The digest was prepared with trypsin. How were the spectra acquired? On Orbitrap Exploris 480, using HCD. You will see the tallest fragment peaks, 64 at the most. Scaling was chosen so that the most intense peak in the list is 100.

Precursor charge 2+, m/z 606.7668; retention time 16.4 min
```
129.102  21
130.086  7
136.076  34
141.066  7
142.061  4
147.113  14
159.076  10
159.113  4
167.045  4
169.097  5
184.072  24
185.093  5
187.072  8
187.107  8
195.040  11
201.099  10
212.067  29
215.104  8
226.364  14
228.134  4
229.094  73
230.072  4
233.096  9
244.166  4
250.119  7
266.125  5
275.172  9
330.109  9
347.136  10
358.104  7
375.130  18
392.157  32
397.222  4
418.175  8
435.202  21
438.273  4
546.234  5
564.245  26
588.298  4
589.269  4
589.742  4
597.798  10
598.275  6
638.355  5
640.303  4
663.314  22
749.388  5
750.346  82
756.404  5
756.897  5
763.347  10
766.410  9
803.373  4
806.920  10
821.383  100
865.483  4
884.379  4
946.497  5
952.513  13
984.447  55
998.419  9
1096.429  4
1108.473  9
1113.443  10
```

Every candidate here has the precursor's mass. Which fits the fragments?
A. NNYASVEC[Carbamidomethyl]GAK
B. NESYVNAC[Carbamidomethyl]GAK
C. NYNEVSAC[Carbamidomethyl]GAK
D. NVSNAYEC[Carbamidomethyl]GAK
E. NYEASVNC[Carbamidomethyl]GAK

Result: A, NNYASVEC[Carbamidomethyl]GAK. b and y ions that find a matching peak: 10 for A, 3 for B, 5 for C, 4 for D and 3 for E.

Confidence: near certain, 99%
Peak identities:
- 129.102: y1-H2O
- 130.086: y1-NH3
- 136.076: immonium Y
- 141.066: internal-AS-H2O
- 147.113: y1
- 159.076: internal-AS
- 159.113: internal-SV-CO
- 169.097: internal-SV-H2O
- 187.107: internal-SV
- 201.099: a2
- 212.067: b2-NH3
- 229.094: b2
- 275.172: y3
- 375.130: b3-NH3
- 392.157: b3
- 418.175: y4-NH3
- 435.202: y4
- 546.234: y5-H2O
- 564.245: y5
- 663.314: y6
- 750.346: y7
- 803.373: y8-H2O
- 821.383: y8
- 984.447: y9
Likely interfering peptide: EMSVQEAYKK [z=2] - y3 438.273, y5 638.355, y6 766.410, y7 865.483, y8 952.513